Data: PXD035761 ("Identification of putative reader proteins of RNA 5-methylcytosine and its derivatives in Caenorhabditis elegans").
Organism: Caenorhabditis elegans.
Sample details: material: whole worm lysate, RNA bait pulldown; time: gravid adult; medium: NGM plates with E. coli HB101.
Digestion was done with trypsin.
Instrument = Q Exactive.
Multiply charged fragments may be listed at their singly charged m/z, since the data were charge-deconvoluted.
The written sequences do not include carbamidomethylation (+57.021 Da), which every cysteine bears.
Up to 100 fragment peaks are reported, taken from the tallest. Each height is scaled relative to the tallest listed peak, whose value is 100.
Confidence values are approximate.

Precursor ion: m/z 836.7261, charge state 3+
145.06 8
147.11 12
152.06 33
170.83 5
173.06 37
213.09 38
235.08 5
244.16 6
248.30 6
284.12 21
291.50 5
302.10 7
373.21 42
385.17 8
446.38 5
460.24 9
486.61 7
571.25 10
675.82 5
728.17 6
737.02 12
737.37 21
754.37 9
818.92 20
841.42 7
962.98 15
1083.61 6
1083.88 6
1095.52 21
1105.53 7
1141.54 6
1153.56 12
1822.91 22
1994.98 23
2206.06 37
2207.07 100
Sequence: DGEPDATWLQELNHINQSSPEK (90%)
Modified residues: none
Elemental formula: C107H162N30O40
Calculated monoisotopic mass: 2507.1565 Da
Mass error: +0.0 ppm
Share of listed intensity explained: 65%
Taxon: Caenorhabditis elegans
Precursor neutral mass: 2507.156 Da
Ion assignments: 2207.07: y(19), 373.21: y(3), 213.09: int. PD, 173.06: b(2), 1994.98: y(17), 1822.91: y(15), 284.12: int. GEP, 1095.52: y(19)-NH3^2, 818.92: y(14)^2, 1153.56: y(10), 147.11: y(1), 571.25: int. PDATW, 460.24: y(4), 145.06: a(2), 385.17: int. PDAT, 302.10: b(3)